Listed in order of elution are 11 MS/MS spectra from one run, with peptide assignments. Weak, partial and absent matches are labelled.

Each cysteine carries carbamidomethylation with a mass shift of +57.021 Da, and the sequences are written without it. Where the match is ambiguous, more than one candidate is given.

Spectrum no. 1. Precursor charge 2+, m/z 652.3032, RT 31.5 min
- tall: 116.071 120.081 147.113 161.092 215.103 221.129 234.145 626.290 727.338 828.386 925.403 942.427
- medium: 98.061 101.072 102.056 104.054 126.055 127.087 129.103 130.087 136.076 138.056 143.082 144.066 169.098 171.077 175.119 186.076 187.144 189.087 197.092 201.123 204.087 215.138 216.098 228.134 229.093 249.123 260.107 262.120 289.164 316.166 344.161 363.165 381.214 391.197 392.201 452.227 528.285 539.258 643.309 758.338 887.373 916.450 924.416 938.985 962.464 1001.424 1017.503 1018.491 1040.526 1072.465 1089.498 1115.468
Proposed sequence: (+42.01)-ATFNTTSSYNR
Estimated probability: 0.99
Competing matches: -
Explained intensity: 41%
Bonds covered: 9 of 10
Order taken from the database: A1-T2
Fragment ions: y1 = 175.12 | y2 = 289.16 | y3 = 452.23 | y4 = 539.26 | y5 = 626.29 | y6 = 727.34 | y7 = 828.39 | y8 = 942.43 | y9 = 1089.50 | b2 = 215.10 | y8-H2O = 924.42 | y8-NH3 = 925.40 | y9-NH3 = 1072.47 | b2-H2O = 197.09 | b3-H2O = 344.16 | TFN internal = 363.17 | F immonium = 120.08 | Y immonium = 136.08
Likely interfering peptide: STNNEDDFFSK, 2+, precursor 652.28. Ions: y1 = 147.11 | b2 = 189.09 | y2 = 234.15 | y3 = 381.21 | y4 = 528.29 | y5 = 643.31 | y6 = 758.34 | y8 = 1001.42 | y9 = 1115.47

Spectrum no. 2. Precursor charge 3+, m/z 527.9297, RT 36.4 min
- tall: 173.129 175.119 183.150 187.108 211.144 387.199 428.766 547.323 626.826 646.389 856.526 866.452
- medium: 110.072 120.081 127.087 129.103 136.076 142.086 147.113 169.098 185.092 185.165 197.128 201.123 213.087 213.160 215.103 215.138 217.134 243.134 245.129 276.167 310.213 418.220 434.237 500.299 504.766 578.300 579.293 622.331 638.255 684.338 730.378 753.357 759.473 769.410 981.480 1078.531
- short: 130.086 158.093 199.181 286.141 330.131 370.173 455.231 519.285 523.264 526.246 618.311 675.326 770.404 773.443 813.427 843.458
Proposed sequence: DVDPFVRPGPDPDR
Estimated probability: 0.99
Competing matches: -
Explained intensity: 47%
Bonds covered: 8 of 13
Order taken from the database: D1-V2, P8-D11, P12-D13
Fragment ions: y1 = 175.12 | y3 = 387.20 | y7 = 753.36 | y8++ = 455.23 | y9++ = 504.77 | y10++ = 578.30 | y11++ = 626.83 | y11+++ = 418.22 | y12++ = 684.34 | b2 = 215.10 | b3 = 330.13 | y1-NH3 = 158.09 | y3-NH3 = 370.17 | y11-NH3++ = 618.31 | a2 = 187.11 | DP-CO internal = 185.09 | DP internal = 213.09 | PF-CO internal = 217.13 | PF internal = 245.13 | PFVR internal = 500.30 | F immonium = 120.08

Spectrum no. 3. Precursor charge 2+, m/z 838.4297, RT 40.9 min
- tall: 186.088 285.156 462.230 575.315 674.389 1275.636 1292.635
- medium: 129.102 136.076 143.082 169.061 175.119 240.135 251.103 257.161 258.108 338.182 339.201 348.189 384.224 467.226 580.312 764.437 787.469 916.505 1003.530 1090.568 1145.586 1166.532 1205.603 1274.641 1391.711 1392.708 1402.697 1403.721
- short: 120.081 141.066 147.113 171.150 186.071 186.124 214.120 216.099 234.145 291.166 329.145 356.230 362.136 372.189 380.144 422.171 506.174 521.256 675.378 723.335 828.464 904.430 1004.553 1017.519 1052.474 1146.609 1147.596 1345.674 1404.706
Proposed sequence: ANVVSDSSEIVLNGGSK
Estimated probability: 0.99
Competing matches: -
Explained intensity: 63%
Bonds covered: 14 of 16
Order taken from the database: A1-N2
Fragment ions: y1 = 147.11 | y2 = 234.15 | y3 = 291.17 | y4 = 348.19 | y5 = 462.23 | y6 = 575.32 | y7 = 674.39 | y8 = 787.47 | y9 = 916.51 | y11 = 1090.57 | y12 = 1205.60 | y13 = 1292.64 | y14 = 1391.71 | b2 = 186.09 | b3 = 285.16 | b4 = 384.22 | y1-H2O = 129.10 | b2-NH3 = 169.06 | a3 = 257.16 | a4 = 356.23 | NV-CO internal = 186.12 | NV internal = 214.12 | y14 13C = 1392.71

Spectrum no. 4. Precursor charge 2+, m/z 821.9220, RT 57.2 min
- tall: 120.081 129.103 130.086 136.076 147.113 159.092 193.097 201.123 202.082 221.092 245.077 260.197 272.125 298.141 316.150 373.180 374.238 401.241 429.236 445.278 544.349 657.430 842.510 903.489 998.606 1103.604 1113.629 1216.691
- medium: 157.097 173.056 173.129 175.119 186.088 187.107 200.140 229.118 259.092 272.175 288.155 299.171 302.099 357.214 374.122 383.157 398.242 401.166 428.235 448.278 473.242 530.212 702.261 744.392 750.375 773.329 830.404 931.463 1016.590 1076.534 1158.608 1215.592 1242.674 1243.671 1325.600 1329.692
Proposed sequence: VGDEEDGVGQLVANLK
Estimated probability: 0.99
Competing matches: -
Explained intensity: 38%
Bonds covered: 13 of 15
Order taken from the database: V1-G2, G9-Q10
Fragment ions: y1 = 147.11 | y2 = 260.20 | y3 = 374.24 | y4 = 445.28 | y5 = 544.35 | y6 = 657.43 | y8 = 842.51 | y10 = 998.61 | y11 = 1113.63 | y12 = 1242.67 | b2 = 157.10 | b3 = 272.13 | b4 = 401.17 | b5 = 530.21 | b7 = 702.26 | y1-NH3 = 130.09 | y3-NH3 = 357.21 | b4-H2O = 383.16 | a2 = 129.10 | GQL internal = 299.17 | GDE internal = 302.10 | DEE internal = 374.12 | VGQL internal = 398.24 | y12 13C = 1243.67

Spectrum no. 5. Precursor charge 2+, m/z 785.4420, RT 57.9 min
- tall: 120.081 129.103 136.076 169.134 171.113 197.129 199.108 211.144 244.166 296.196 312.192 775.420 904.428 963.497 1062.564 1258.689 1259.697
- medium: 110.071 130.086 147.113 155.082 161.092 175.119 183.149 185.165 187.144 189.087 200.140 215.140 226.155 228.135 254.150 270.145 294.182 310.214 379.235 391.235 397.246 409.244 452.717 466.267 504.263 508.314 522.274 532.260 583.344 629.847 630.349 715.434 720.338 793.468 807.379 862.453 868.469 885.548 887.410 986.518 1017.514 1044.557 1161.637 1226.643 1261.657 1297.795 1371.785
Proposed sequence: TPLPVVTSPGVMFPK
Estimated probability: 0.99
Competing matches: -
Explained intensity: 71%
Bonds covered: 11 of 14
Order taken from the database: T1-P2, P9-V11
Fragment ions: y1 = 147.11 | y2 = 244.17 | y3 = 391.24 | y4 = 522.27 | y7 = 775.42 | y8 = 862.45 | y9 = 963.50 | y10 = 1062.56 | y11 = 1161.64 | y12 = 1258.69 | y12++ = 629.85 | b2 = 199.11 | b3 = 312.19 | b4 = 409.24 | b5 = 508.31 | y1-H2O = 129.10 | y1-NH3 = 130.09 | y2-H2O = 226.16 | y4-H2O = 504.26 | y10-H2O = 1044.56 | b3-H2O = 294.18 | a2 = 171.11 | PG internal = 155.08 | TS-CO internal = 161.09 | PV-CO internal = 169.13 | PL-CO internal = 183.15 | TS internal = 189.09 | PV internal = 197.13 | PL internal = 211.14 | PGV internal = 254.15 | PVV internal = 296.20 | LPV internal = 310.21 | PVVT internal = 397.25 | PGVMF internal = 532.26 | F immonium = 120.08 | y12++ 13C = 630.35 | y12 13C = 1259.70

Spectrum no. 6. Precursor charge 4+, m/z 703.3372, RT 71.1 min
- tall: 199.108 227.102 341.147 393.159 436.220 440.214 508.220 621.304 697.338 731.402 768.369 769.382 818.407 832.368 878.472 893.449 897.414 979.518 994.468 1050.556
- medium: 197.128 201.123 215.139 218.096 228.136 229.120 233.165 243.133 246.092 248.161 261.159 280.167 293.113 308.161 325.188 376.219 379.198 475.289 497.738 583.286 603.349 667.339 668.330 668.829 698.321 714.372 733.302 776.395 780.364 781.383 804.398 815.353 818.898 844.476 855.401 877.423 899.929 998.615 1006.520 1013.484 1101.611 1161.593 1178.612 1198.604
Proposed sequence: QPVAGFDASPVFHVSNYPEFISMDR
Estimated probability: 0.90
Competing matches: -
Explained intensity: 51%
Bonds covered: 6 of 24
Order taken from the database: Q1-V3, A4-Y17, S22-R25
Fragment ions: y4 = 508.22 | y5 = 621.30 | y6 = 768.37 | y7 = 897.41 | y8 = 994.47 | y8++ = 497.74 | b3 = 325.19 | b3-NH3 = 308.16 | b4-NH3 = 379.20 | b5-NH3 = 436.22 | b6-NH3 = 583.29 | b7-H2O = 697.34 | b7-NH3 = 698.32 | b9-H2O = 855.40 | b13-H2O++ = 668.33 | b16-H2O++ = 818.41 | b16-NH3++ = 818.90 | b17-H2O++ = 899.93 | PV internal = 197.13 | PE-CO internal = 199.11 | IS internal = 201.12 | PE internal = 227.10 | VAG internal = 228.14 | FI-CO internal = 233.17 | FI internal = 261.16 | b13-H2O++ 13C = 668.83
Likely interfering peptide: NMFPENVVQATFQQVQTK, 3+, precursor 703.69. Ions: b2 = 246.09 | y2 = 248.16 | y3 = 376.22 | b3 = 393.16 | y4 = 475.29 | y5 = 603.35 | y6 = 731.40 | b6 = 733.30 | b7 = 832.37 | y7 = 878.47 | y8 = 979.52 | y9 = 1050.56 | y10 = 1178.61

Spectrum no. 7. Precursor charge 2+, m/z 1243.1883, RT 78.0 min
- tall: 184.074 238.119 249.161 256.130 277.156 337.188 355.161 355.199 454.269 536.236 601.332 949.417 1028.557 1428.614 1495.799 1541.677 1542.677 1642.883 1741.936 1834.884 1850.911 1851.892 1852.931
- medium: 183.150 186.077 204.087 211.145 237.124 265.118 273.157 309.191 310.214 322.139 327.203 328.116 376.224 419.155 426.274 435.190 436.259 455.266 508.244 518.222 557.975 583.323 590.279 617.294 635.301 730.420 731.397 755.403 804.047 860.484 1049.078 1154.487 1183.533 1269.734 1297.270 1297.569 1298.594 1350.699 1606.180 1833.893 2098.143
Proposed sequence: YILPGTVVFPEQLPTVEDVQLK
Estimated probability: 0.90
Competing matches: -
Explained intensity: 37%
Bonds covered: 7 of 21
Order taken from the database: Y1-I2, L3-V7, P10-L13, P14-V16, E17-V19, Q20-K22
Fragment ions: y6 = 731.40 | y9 = 1028.56 | y13 = 1495.80 | y14 = 1642.88 | y15 = 1741.94 | b2 = 277.16 | b19 = 2098.14 | a2 = 249.16 | PGT-H2O internal = 238.12 | PGT internal = 256.13 | PEQ internal = 355.16 | PGTV internal = 355.20 | PGTVV internal = 454.27 | PGTVVF internal = 601.33

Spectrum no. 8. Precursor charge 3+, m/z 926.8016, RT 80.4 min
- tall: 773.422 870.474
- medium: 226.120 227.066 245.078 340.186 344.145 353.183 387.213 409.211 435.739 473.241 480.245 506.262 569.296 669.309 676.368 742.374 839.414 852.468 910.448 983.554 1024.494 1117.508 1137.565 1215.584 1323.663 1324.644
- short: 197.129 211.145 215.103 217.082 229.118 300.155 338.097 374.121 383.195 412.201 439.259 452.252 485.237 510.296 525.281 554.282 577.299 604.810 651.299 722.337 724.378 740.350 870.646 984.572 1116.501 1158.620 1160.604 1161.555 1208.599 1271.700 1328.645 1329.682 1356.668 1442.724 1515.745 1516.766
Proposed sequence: APLEVDDVANLADVEDEIPPPVDAFK
Estimated probability: 0.99
Competing matches: -
Explained intensity: 71%
Bonds covered: 14 of 25
Order taken from the database: A1-V5, E15-E17, P21-V22, D23-K26
Fragment ions: y4 = 480.25 | y6 = 676.37 | y7 = 773.42 | y7++ = 387.21 | y8 = 870.47 | y8++ = 435.74 | y9 = 983.55 | y12 = 1356.67 | b5 = 510.30 | b7 = 740.35 | b8 = 839.41 | b9 = 910.45 | b10 = 1024.49 | b11 = 1137.57 | b12 = 1208.60 | b13 = 1323.66 | y8-H2O = 852.47 | b7-H2O = 722.34 | PV internal = 197.13 | PL internal = 211.15 | VD internal = 215.10 | ED-CO internal = 217.08 | ED-H2O internal = 227.07 | EV internal = 229.12 | ED internal = 245.08 | LAD internal = 300.16 | PLE internal = 340.19 | EVD internal = 344.15 | EDE internal = 374.12 | PVDA internal = 383.20 | PPVD internal = 409.21 | PPPVD internal = 506.26 | PLEVD internal = 554.28 | PPPVDA internal = 577.30 | PLEVDD internal = 669.31

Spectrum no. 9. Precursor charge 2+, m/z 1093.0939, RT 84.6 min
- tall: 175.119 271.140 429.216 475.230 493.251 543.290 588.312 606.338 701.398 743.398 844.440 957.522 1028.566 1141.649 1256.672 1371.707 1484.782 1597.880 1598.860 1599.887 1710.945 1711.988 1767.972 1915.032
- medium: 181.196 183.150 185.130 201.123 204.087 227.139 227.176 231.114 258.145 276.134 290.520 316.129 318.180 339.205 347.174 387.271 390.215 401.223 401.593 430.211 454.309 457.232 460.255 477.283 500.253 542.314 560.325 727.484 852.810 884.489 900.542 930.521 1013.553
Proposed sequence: AAQFGLLLDDIAITHLNFGR
Estimated probability: 0.99
Competing matches: -
Explained intensity: 68%
Bonds covered: 15 of 19
Order taken from the database: A1-Q3, N17-G19
Fragment ions: y1 = 175.12 | y4 = 493.25 | y5 = 606.34 | y6 = 743.40 | y7 = 844.44 | y8 = 957.52 | y9 = 1028.57 | y10 = 1141.65 | y11 = 1256.67 | y12 = 1371.71 | y13 = 1484.78 | y14 = 1597.88 | y15 = 1710.95 | y16 = 1767.97 | y16++ = 884.49 | y17 = 1915.03 | b3 = 271.14 | b5 = 475.23 | b6 = 588.31 | b7 = 701.40 | y18-NH3++ = 1013.55 | IA internal = 185.13 | LL internal = 227.18 | QF internal = 276.13 | FGL internal = 318.18 | AQF internal = 347.17 | LLDD internal = 457.23

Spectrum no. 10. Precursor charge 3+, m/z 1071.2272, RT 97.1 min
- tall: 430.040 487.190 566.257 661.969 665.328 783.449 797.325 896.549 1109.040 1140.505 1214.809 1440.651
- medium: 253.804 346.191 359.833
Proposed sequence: LGGLDTLIIVPPQNEVLGEIIETSGEDFDK
Estimated probability: 0.60
Competing matches: -
Fragment ions: y7 = 797.33 | y10 = 1140.51 | y20++ = 1109.04 | b8 = 783.45 | b9 = 896.55 | PPQNE internal = 566.26 | PPQNEV internal = 665.33

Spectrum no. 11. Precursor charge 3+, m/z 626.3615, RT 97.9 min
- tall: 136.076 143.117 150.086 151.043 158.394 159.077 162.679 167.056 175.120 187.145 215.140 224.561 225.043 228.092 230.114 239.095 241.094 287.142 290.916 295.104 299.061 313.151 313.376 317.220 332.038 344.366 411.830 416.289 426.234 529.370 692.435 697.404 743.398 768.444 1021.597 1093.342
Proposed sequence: TGATIIDAIDTLYLVGLK
Estimated probability: 0.90
Competing matches: -
Explained intensity: 47%
Bonds covered: 8 of 17
Order taken from the database: T1-G2, T4-A8, D10-L12, G16-K18
Fragment ions: y3 = 317.22 | y4 = 416.29 | y5 = 529.37 | y6 = 692.44 | y9 = 1021.60 | b2 = 159.08 | b3 = 230.11 | b8 = 743.40 | b4-H2O = 313.15 | b5-H2O = 426.23 | TI-CO internal = 187.15 | TI internal = 215.14 | Y immonium = 136.08

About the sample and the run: The runs appear to be proteomic (1 µg total) injections of what may be sand samples, possibly extracted with acetic acid. They fall into two groups (e1 and e2) with three runs each. The protease here was trypsin. Peptide fragmentation: HCD.